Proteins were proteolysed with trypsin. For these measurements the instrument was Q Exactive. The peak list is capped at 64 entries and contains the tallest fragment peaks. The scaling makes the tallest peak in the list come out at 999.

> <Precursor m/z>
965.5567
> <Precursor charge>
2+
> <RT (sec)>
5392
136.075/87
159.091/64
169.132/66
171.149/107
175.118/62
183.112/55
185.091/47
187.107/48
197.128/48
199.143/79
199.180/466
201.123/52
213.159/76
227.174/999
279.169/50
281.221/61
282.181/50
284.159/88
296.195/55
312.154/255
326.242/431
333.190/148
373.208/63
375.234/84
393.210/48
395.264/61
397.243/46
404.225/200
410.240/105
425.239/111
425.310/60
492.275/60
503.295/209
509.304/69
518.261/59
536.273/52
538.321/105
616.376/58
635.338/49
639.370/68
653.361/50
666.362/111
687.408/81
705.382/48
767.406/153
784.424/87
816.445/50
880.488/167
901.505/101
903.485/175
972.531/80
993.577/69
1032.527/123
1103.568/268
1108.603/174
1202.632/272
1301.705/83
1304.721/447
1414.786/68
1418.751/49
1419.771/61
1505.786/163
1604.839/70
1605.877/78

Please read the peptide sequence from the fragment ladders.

Neutral mass 1929.099 Da (precursor m/z 965.5567, 2+).

y series, read from the C-terminus, starting from water plus a proton (19.018):
y2 333.190: +314.172 = a gap that may be K + W (this step gives no order)
y3 404.225: +71.035 = A
y4 503.295: +99.070 = V
y5 666.362: +163.067 = Y
y6 767.406: +101.044 = T
y7 880.488: +113.082 = L/I
y8 993.577: +113.089 = L/I
y9 1108.603: +115.026 = D
y11 1304.721: +196.118 = a gap that may be P + V (this step gives no order)
y12 1418.751: +114.030 = N
y13 1505.786: +87.035 = S
Whole peptide (MH+) minus the last y ion: 424.32 = a gap, left open

The b series is read from the N-terminus and starts from a proton (1.007):
b2 227.174: +226.167 = possibly L/I + L/I
b3 326.242: +99.068 = V
b4 425.310: +99.068 = V

What the steps support is [226.167]VVSN[196.118]DLLTYVA[314.172]; they leave the rest open. L = Leu or Ile.

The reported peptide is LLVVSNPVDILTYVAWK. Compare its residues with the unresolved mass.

226.167: LL, 226.168 by calculation
196.118: PV, 196.121 by calculation
314.172: WK, 314.174 by calculation
The peptide's calculated mass is 1929.098 Da.

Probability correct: 99%
Labelled peaks: 227.174: b(2), 199.180: a(2), 1304.721: y(11), 326.242: b(3), 312.154: int PVD, 503.295: y(4), 404.225: y(3), 1108.603: y(9), 880.488: y(7), 1505.786: y(13), 767.406: y(6), 333.190: y(2), 666.362: y(5), 425.239: int PVDI, 171.149: int VV-CO, 538.321: int PVDIL, 136.075: imm(Y), 199.143: int VV, 213.159: int LV, 993.577: y(8), 639.370: int PVDILT, 169.132: int PV-CO, 159.091: imm(W), 425.310: b(4), 1418.751: y(12), 197.128: int PV, 187.107: int VS